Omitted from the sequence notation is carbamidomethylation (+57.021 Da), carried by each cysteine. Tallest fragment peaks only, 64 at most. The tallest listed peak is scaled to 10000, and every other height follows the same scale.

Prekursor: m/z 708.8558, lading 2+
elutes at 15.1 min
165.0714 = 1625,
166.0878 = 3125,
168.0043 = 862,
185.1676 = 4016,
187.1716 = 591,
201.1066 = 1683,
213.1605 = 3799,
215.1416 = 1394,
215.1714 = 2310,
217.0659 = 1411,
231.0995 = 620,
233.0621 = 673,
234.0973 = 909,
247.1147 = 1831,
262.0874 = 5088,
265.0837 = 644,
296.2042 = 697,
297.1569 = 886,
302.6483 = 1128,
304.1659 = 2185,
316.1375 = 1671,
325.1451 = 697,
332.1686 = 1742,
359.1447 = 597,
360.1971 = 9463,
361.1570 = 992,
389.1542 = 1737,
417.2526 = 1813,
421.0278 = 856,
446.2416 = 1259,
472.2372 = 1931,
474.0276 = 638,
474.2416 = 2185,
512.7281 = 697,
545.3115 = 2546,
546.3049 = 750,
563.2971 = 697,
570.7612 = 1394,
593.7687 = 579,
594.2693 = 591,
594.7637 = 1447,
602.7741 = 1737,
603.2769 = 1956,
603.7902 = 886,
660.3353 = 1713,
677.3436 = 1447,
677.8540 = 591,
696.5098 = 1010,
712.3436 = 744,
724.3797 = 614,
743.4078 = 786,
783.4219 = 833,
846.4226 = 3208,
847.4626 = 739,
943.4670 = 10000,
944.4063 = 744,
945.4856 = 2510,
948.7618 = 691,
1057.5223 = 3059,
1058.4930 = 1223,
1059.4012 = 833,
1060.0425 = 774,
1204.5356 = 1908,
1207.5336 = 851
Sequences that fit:
1) IVM[+15.9949]NPWDQIER (99%)
Modified residues: oxidation on M3 | Chemical formula: C62H97N17O19S | Monoisotopic mass: 1415.6867 Da | Mass error: +7.3 ppm | Share of listed intensity explained: 56% | Backbone bonds with an ion: 8 of 10 | Precursor neutral mass: 1415.697 Da | Termini: one end was not made by the enzyme | Residues whose order the peaks leave open: I1-V2, E10-R11
Matched peaks:
ion	m/z
a2	185.1676
b2	213.1605
int. VM[+15.9949]	247.1147
int. M[+15.9949]N	262.0874
y2	304.1659
b3	360.1971
int. VM[+15.9949]N	361.1570
y3	417.2526
y7++	472.2372
b4	474.2416
y4	545.3115
y9-H2O++	593.7687
y9-NH3++	594.2693
y9++	602.7741
y9++ M+1	603.2769
y5	660.3353
y6	846.4226
y7	943.4670
y8	1057.5223
y9	1204.5356

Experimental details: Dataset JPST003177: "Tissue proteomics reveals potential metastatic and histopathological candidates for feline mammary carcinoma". The study profiles the tissue proteome of feline mammary carcinoma to find candidate markers of metastasis and of histological grade and type. Tumour tissues from cats with metastatic and non-metastatic carcinoma, of various grades and types, were analysed by shotgun LC-MS/MS, with control tissues for comparison. Most samples were injected several times. The proteins underwent trypsin digestion.